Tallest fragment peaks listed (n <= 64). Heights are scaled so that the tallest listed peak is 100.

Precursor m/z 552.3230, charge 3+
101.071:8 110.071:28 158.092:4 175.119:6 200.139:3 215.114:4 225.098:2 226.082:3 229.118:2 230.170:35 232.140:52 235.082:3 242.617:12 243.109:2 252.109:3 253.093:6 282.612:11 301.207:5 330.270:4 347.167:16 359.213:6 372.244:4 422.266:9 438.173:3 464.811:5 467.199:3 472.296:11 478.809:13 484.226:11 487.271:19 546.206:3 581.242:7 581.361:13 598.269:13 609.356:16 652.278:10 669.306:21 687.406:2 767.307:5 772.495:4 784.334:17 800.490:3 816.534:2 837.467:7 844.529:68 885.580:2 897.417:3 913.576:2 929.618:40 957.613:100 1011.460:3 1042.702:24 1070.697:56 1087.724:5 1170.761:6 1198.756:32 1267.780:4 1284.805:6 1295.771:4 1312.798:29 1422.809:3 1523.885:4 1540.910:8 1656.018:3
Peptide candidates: {"[TMT6plex]-ELHLDNNK[TMT6plex]LT": "toss-up, 45%", "something else": "toss-up, 55%"}
Annotated peaks: b1 (359.213) | b2 (472.296) | b3 (609.356) | b5 (837.467) | b8 (1422.809) | y5-H2O (800.490) | a3 (581.361) | Imm-H (110.071) | intact tag (230.170)

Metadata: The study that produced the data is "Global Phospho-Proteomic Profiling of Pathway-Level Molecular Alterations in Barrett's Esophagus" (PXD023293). The sample under study is from Homo sapiens. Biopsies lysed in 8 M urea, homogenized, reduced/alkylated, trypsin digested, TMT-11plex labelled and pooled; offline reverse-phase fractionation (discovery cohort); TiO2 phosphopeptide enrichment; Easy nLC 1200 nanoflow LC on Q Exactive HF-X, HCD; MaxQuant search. Sample conditions: material: esophageal biopsy; multiplexed: Barrett's esophagus, paired adjacent normal and non-Barrett's control biopsies. For digestion, trypsin was used. For these measurements the instrument was Q Exactive HF-X. The peak lists were processed by MaxQuant, which moves fragments of known charge to their 1+ m/z.